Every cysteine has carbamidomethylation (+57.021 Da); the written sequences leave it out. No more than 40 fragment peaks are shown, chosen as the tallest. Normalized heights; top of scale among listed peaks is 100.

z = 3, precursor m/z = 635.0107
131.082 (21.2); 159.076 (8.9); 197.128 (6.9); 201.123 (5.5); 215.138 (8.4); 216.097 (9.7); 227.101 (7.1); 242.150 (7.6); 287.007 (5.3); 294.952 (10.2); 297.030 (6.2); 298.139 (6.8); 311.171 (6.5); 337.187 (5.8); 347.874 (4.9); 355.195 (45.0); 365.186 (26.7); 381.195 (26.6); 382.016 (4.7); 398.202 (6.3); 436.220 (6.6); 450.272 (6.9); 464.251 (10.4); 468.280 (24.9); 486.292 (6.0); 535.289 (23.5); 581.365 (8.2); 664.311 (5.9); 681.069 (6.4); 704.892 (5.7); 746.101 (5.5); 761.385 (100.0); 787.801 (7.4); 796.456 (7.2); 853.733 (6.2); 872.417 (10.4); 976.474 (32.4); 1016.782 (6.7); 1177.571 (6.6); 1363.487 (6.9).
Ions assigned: 365.19 -> y3 +SMK, 464.25 -> y4 +V, 535.29 -> y5 +A, 761.39 -> y7 +PE, 381.20 -> y7(2+), 976.47 -> y9 +SQ, 159.08 -> b2 +SA, 486.29 -> b5 +LTI, 872.42 -> y8-NH3, 436.22 -> y8-H2O(2+), 355.20 -> b4-H2O, 468.28 -> b5-H2O, 581.37 -> b6-H2O, 796.46 -> b8-H2O, 131.08 -> a2, 197.13 -> int. LT-H2O, 201.12 -> int. SL, 215.14 -> int. LT, 216.10 -> int. QS, 227.10 -> int. PE, 242.15 -> int. LQ, 298.14 -> int. PEA
Ranked matches:
#1 SALTILQSLSQPEAVSMK (confidence 0.90)
Mods: none | Elemental formula: C82H143N21O28S | Calculated mass: 1902.0132 Da | Backbone bonds with an ion: 7 of 17 | Source protein: DNA helicase MCM9 (MCM9, Q9NXL9) | Residues: 76-93 | Species: Homo sapiens | Measured neutral mass: 1902.010 Da

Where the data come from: Species of origin: Homo sapiens. Protein digestion was performed with trypsin. Fragmentation used: HCD.